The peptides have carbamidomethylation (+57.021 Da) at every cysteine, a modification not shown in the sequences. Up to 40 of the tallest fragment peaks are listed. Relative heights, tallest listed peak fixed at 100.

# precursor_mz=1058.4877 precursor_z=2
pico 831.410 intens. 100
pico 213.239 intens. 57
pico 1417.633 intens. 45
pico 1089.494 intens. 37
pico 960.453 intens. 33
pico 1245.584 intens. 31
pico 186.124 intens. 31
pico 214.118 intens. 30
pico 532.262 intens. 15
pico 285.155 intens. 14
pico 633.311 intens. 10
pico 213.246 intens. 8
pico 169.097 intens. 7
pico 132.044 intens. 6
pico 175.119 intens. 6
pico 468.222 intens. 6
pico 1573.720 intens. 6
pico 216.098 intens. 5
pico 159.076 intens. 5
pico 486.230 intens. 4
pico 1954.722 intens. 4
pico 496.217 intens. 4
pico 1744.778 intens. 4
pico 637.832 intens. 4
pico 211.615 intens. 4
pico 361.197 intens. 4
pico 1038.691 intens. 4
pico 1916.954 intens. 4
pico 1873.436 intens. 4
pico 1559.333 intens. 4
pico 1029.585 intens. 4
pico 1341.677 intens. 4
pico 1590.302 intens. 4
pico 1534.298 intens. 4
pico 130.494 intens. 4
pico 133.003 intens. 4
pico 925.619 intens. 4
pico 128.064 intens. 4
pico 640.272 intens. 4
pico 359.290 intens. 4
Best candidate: NVASGGGGVGDGVQ[Deamidated]EPTTGNWR (99%)
Molecular formula: C87H134N28O34 | Calculated monoisotopic mass: 2114.9617 Da | Precursor error: -0.4 ppm | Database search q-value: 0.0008 | From protein: Dynamin-1-like protein (DNM1L, O00429) | Protein positions: 569-590 | Neutral mass: 2114.961 Da
Annotated peaks: 175.12 [y1], 361.20 [y2], 532.26 [y4], 633.31 [y5], 831.41 [y7], 960.45 [y8], 1089.49 [y9], 1245.58 [y11], 1417.63 [y13], 1573.72 [y15], 1744.78 [y18], 214.12 [b2], 285.16 [b3], 486.23 [b6], 468.22 [b6-H2O], 186.12 [a2], 159.08 [internal AS], 216.10 [internal ASG]

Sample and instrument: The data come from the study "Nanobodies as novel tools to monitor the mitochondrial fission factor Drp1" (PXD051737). organism=Homo sapiens. Conditions of this sample: strain: U2OS; material: cell lysate pull-down (bound fraction); extract: nanotrap immunoprecipitation. Cleavage enzyme: trypsin. Instrument = Q Exactive HF. Fragments with a clear isotope pattern were recalculated as singly charged ions.